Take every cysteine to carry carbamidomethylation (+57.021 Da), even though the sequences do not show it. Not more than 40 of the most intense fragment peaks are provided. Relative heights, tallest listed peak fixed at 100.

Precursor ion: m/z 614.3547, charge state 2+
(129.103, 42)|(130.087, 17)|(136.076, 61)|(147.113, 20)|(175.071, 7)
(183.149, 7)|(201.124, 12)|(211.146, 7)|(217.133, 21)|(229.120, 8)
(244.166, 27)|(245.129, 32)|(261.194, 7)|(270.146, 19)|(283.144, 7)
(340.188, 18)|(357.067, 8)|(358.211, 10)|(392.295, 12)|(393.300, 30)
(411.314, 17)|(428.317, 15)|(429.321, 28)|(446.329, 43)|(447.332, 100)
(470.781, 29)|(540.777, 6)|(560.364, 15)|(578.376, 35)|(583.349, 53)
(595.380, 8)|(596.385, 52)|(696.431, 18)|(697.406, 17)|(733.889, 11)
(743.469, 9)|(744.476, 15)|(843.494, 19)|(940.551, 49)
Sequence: SSLPFLPIEPK (99%)
Molecular formula: C59H94N12O16
Explained intensity: 36%
Bond coverage: 7 of 10
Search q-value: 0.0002
Order not shown by the fragments: P7-E9
Annotation: y1-H2O (129.10); y1-NH3 (130.09); y1 (147.11); b2 (175.07); y2 (244.17); b3-H2O (270.15); int. PIE (340.19); int. LPF (358.21); y8(2+) (470.78); y5 (583.35); y6 (696.43); y7 (843.49); y8 (940.55)

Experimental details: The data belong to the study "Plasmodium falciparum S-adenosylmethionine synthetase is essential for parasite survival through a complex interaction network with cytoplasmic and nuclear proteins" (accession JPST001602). Sample details: organism: Plasmodium falciparum; strain: NF54; extract: streptavidin pull-down of biotinylated proteins; method: nanoLC-MS/MS Orbitrap Exploris 480 DDA positive mode. Enzymatic digestion was performed using trypsin. Peptide fragmentation: HCD.